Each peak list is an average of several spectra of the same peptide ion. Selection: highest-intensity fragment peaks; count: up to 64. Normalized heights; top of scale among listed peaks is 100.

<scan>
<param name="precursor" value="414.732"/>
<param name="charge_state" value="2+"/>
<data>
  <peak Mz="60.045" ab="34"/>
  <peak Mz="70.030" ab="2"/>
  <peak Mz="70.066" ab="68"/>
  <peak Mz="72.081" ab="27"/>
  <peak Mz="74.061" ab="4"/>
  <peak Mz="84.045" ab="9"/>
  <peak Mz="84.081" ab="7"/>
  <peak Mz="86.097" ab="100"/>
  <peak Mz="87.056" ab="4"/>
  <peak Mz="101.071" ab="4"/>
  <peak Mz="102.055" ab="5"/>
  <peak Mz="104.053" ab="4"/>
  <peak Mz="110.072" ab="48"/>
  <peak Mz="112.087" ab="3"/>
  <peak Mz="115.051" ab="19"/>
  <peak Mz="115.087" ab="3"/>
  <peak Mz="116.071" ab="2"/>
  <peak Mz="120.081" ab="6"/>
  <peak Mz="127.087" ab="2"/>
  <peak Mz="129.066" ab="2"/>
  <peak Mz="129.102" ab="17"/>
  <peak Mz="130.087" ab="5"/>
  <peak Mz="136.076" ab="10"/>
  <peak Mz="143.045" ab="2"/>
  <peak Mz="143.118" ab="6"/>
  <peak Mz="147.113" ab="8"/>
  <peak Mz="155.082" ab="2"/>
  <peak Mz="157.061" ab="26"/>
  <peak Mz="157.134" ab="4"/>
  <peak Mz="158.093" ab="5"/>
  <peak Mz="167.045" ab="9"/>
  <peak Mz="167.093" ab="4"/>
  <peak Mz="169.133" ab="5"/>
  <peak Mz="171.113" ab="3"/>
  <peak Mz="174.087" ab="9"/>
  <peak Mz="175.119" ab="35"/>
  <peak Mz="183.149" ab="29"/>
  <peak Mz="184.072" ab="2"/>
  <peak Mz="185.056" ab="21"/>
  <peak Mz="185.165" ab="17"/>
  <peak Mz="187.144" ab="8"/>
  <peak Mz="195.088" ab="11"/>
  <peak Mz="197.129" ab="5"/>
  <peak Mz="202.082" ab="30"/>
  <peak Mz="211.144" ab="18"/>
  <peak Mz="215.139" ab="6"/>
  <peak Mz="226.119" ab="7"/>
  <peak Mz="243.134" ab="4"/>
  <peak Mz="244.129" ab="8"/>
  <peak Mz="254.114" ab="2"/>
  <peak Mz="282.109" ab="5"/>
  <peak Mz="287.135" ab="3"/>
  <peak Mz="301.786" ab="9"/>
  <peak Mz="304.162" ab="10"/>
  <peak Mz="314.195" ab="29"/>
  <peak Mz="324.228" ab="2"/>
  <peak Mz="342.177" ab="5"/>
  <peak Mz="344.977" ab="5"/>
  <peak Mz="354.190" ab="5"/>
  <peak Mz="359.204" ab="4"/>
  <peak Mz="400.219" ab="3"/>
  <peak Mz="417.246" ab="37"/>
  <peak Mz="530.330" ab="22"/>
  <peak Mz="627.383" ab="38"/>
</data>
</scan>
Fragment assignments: 175.119 is y_1+ +R | 304.162 is y_2+ +E | 417.246 is y_3+ +I | 530.330 is y_4+ +L | 627.383 is y_5+ +P | 314.195 is y_5++ | 202.082 is b_2+ +SN | 158.093 is y_1-NH3+ | 287.135 is y_2-NH3+ | 400.219 is y_3-NH3+ | 184.072 is b_2-H2O+ | 185.056 is b_2-NH3+ | 282.109 is b_3-NH3+ | 60.045 is a_1+ | 174.087 is a_2+ | 183.149 is PL-CO internal | 211.144 is PL internal | 215.139 is IE-CO internal | 243.134 is IE internal | 324.228 is PLI internal | 70.066 is imm(P) | 84.045 is imm(E-H2O) | 86.097 is imm(L/I) | 87.056 is imm(N) | 102.055 is imm(E) | 112.087 is imm(R-NH3)
Ranking:
1) SNPLIER (prob. 99%)
Modified residues: none
Monoisotopic mass: 827.4501 Da
Bond coverage: 5 of 6
Stretches of unproven order: S1-N2

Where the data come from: This one is from Escherichia coli. MS/MS fragmentation: HCD.